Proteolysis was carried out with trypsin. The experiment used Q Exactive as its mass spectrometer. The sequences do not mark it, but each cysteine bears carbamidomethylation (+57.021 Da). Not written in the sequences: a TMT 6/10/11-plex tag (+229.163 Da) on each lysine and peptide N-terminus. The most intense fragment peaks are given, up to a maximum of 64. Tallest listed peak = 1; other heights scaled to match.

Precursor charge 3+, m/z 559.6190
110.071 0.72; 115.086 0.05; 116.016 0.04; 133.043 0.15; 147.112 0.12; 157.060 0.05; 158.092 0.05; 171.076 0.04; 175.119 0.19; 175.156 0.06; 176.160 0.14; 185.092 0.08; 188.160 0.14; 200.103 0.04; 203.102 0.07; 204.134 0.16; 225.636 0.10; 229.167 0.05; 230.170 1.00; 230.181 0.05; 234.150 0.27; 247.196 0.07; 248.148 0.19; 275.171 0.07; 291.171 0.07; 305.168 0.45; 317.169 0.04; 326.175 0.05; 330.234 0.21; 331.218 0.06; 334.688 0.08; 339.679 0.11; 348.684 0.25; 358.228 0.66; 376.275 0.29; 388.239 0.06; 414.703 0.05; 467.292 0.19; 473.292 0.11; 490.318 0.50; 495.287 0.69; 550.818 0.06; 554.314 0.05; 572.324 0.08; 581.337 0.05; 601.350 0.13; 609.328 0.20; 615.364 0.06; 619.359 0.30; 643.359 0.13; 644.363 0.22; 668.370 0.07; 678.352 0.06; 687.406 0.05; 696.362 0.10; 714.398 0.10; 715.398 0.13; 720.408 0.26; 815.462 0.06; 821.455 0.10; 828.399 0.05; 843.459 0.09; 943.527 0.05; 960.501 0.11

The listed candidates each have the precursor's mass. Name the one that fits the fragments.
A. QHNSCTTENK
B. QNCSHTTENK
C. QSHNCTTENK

Final answer: A, QHNSCTTENK. The number of matched b and y ions is 12 for A, 6 for B and 8 for C.

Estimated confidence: firm
Ions assigned: immonium H (110.071), immonium C(cam) (133.043), int(TT-H2O) (185.092), int(TT) (203.102), cleaved tag (230.170), b(2)++ (248.148), b(3)++ (305.168), a(1) (330.234), b(4)-H2O++ (339.679), b(4)++ (348.684), b(1) (358.228), y(1) (376.275), a(2) (467.292), y(2)-NH3 (473.292), y(2) (490.318), b(2) (495.287), a(3) (581.337), y(3)-H2O (601.350), b(3) (609.328), y(3) (619.359), a(4) (668.370), b(4)-H2O (678.352), b(4) (696.362), y(4) (720.408), y(5) (821.455)